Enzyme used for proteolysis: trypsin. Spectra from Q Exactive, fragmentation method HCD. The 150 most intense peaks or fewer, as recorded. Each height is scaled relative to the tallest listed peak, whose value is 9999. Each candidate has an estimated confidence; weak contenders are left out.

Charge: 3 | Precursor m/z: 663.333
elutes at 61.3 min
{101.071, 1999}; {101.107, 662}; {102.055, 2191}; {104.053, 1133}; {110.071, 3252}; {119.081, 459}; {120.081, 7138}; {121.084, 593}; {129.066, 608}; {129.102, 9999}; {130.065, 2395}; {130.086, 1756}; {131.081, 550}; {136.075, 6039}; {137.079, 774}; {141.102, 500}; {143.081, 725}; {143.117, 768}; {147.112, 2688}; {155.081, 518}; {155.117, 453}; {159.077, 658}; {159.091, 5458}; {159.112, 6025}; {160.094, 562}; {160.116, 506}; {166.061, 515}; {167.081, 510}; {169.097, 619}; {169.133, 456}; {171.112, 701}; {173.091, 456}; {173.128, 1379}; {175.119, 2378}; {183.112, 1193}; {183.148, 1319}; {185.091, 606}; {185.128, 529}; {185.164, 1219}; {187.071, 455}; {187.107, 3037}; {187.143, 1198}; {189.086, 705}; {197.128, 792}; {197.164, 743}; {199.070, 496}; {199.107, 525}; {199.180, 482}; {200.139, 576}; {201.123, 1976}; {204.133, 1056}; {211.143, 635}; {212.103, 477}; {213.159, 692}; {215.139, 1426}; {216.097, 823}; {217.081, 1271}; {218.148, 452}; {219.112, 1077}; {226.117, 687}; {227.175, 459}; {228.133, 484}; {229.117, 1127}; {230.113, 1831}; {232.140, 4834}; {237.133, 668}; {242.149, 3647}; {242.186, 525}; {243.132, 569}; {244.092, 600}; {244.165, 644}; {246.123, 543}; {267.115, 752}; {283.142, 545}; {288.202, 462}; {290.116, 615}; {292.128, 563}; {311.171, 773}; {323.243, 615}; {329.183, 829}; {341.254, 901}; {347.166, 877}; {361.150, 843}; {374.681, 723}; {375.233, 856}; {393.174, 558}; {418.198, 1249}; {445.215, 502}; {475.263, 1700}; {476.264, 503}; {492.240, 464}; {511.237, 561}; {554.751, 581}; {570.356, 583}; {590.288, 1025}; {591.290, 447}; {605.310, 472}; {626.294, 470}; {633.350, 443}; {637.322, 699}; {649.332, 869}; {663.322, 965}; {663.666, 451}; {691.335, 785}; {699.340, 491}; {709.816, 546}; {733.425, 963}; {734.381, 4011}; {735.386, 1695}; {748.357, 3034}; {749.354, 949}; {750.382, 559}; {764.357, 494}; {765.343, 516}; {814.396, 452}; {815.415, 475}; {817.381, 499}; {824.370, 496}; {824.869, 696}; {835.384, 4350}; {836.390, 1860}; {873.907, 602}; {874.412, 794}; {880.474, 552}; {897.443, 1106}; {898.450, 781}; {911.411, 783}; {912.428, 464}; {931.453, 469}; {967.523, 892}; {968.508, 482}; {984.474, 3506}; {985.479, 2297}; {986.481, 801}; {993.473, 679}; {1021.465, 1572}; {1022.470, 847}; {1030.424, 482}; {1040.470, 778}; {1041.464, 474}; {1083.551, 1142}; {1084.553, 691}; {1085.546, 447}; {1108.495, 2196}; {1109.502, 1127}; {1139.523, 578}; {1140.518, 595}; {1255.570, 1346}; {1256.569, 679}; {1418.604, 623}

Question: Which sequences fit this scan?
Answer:
1. KLVTQYFSWSGTDKDGR | 99%

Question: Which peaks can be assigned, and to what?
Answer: 101.071 is immonium Q; 101.107 is a1; 120.081 is immonium F; 121.084 is immonium F+i; 136.075 is immonium Y; 137.079 is immonium Y+i; 159.091 is immonium W; 160.094 is immonium W+i; 175.119 is y1; 232.140 is y2; 242.186 is b2; 311.171 is int VTQ-H2O; 323.243 is b3-H2O; 329.183 is int VTQ; 341.254 is b3; 347.166 is y3; 361.150 is int SWS; 374.681 is y7^2; 393.174 is int TQY; 418.198 is y8^2; 475.263 is y4; 476.264 is y4+i; 511.237 is y9^2; 554.751 is y10^2; 570.356 is b5; 590.288 is y5; 591.290 is y5+i; 649.332 is b11^2; 691.335 is y6; 709.816 is y12^2; 733.425 is b6; 748.357 is y7; 749.354 is y7+i; 765.343 is y13-NH3^2; 817.381 is y8-H2O; 824.370 is y14^2; 824.869 is y14^2+i; 835.384 is y8; 836.390 is y8+i; 873.907 is y15^2; 874.412 is y15^2+i; 967.523 is b8; 1021.465 is y9; 1022.470 is y9+i; 1108.495 is y10; 1109.502 is y10+i; 1255.570 is y11; 1256.569 is y11+i